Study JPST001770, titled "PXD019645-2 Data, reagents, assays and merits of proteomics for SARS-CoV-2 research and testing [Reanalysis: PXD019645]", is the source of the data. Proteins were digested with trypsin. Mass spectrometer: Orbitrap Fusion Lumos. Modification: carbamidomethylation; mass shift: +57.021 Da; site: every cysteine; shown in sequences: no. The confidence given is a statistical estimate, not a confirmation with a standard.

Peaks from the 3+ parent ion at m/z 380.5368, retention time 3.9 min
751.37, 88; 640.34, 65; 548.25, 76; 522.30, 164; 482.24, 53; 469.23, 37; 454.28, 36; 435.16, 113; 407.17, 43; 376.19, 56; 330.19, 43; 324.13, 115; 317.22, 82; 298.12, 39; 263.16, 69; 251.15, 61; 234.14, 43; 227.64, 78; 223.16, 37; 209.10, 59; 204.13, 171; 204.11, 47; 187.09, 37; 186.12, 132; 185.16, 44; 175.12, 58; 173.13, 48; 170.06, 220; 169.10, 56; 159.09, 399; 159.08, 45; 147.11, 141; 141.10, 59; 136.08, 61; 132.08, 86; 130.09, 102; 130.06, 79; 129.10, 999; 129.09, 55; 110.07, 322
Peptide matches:
1) GKWQDAHLGK 99%
Mods: none | Chemical formula: C51H78N16O14 | Monoisotopic mass: 1138.5883 Da | Mass error: +0.2 ppm | Bonds covered: 7 of 9 | Order not fixed by the main ion series: G1-K2, W3-Q4
Explained peaks:
| m/z | ion |
|---|---|
| 110.07 | imm(H) |
| 129.10 | y1-H2O |
| 130.09 | y1-NH3 |
| 147.11 | y1 |
| 159.09 | imm(W) |
| 169.10 | b2-NH3 |
| 186.12 | b2 |
| 204.13 | y2 |
| 209.10 | int AH |
| 223.16 | int HL-CO |
| 227.64 | y4^2+ |
| 251.15 | int HL |
| 263.16 | y5^2+ |
| 317.22 | y3 |
| 324.13 | int DAH |
| 376.19 | y7-NH3^2+ |
| 454.28 | y4 |
| 469.23 | y8-NH3^2+ |
| 640.34 | y6 |
| 751.37 | y7-NH3 |